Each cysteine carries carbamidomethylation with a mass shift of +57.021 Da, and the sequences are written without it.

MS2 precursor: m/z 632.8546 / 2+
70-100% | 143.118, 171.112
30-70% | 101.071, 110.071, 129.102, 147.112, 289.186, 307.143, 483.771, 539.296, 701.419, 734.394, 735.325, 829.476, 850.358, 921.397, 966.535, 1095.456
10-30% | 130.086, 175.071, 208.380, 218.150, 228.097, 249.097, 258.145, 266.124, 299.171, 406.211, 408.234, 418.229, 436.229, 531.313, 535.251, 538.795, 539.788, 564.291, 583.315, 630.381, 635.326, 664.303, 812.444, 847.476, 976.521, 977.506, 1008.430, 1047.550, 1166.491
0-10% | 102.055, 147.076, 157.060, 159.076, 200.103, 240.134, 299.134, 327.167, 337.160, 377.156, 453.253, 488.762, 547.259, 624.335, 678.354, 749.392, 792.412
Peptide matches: {"VAQHQAVIEAAK": "very strong"}
Formula: C55H93N17O17 | Bonds covered: 11 of 11 | Species: Amycolatopsis mediterranei | Neutral mass: 1263.695 Da | Order not fixed by the main ion series: none
Fragment annotation: y1 at 147.112 | y2 at 218.150 | y3 at 289.186 | y4 at 418.229 | y5 at 531.313 | y6 at 630.381 | y7 at 701.419 | y8 at 829.476 | y9 at 966.535 | y9++ at 483.771 | y11++ at 583.315 | b2 at 171.112 | b3 at 299.171 | b4 at 436.229 | b5 at 564.291 | b6 at 635.326 | b7 at 734.394 | b8 at 847.476 | b9 at 976.521 | b9++ at 488.762 | b10 at 1047.550 | y1-H2O at 129.102 | y1-NH3 at 130.086 | y8-NH3 at 812.444 | y10-H2O++ at 538.795 | b5-NH3 at 547.259 | a2 at 143.118 | a4 at 408.234 | precursor-NH3++ at 624.335 | int(AQ) at 200.103 | int(QH) at 266.124 | int(AQH) at 337.160 | immonium Q at 101.071 | immonium E at 102.055 | immonium H at 110.071 | y10-H2O++ iso1 at 539.296
Further peaks fit a co-eluting peptide: VASSADAEEVCK (2+, m/z 633.29): b3 at 258.145 | y2 at 307.143 | y3 at 406.211 | y4 at 535.251 | y7 at 850.358 | y8 at 921.397 | y9 at 1008.430 | y10 at 1095.456 | y11 at 1166.491

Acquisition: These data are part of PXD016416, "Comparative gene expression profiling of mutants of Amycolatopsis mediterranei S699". Source species: Amycolatopsis mediterranei S699. Conditions of this sample: material: cells. Proteins were digested with trypsin. The instrument used was Q Exactive.